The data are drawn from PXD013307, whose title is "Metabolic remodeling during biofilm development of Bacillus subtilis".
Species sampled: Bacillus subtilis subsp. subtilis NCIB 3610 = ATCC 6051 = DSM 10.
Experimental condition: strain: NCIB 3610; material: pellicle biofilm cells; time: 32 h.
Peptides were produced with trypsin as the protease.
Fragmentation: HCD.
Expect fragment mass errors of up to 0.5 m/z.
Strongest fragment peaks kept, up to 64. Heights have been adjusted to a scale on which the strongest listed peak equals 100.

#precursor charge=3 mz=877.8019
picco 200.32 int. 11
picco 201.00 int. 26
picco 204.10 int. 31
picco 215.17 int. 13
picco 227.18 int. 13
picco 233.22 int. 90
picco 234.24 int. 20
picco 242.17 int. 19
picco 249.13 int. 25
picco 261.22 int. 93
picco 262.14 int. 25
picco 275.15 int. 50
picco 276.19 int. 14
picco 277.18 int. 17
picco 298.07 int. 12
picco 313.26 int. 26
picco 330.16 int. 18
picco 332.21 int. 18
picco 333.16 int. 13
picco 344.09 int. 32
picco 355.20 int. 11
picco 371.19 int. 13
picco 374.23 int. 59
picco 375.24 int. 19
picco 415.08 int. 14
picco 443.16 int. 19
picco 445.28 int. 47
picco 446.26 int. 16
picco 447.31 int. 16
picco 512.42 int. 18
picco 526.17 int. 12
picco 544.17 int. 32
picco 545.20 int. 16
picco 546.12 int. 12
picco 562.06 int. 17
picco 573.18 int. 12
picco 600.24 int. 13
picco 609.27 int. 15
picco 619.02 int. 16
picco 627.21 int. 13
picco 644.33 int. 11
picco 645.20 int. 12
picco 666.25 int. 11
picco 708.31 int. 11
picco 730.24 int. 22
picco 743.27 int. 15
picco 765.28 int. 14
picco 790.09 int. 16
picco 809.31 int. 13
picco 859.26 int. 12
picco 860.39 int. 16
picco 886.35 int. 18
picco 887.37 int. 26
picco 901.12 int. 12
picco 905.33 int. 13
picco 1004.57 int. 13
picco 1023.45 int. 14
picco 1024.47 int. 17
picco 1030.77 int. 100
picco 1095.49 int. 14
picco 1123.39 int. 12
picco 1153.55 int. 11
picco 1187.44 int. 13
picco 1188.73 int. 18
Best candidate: FILAKPMDVTTYVEHGVADVGIAGK
Match confidence: 99%
Molecular formula: C120H191N29O35S | Explained intensity: 38% | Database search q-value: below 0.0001 | Organism: Bacillus subtilis | Measured neutral mass: 2630.384 Da | Order taken from the database: F1-I2, A4-T11, Y12-E14, G16-A18, V20-I22, G24-K25
Peaks accounted for:
  204.10 y2
  233.22 a2
  261.22 b2
  275.15 y3
  330.16 y7²⁺
  371.19 y4-NH3
  374.23 b3
  375.24 b3 isotope
  445.28 y5 or b4
  512.42 y11²⁺
  544.17 y6
  609.27 b11²⁺
  708.31 y14²⁺
  886.35 y10
  1023.45 y11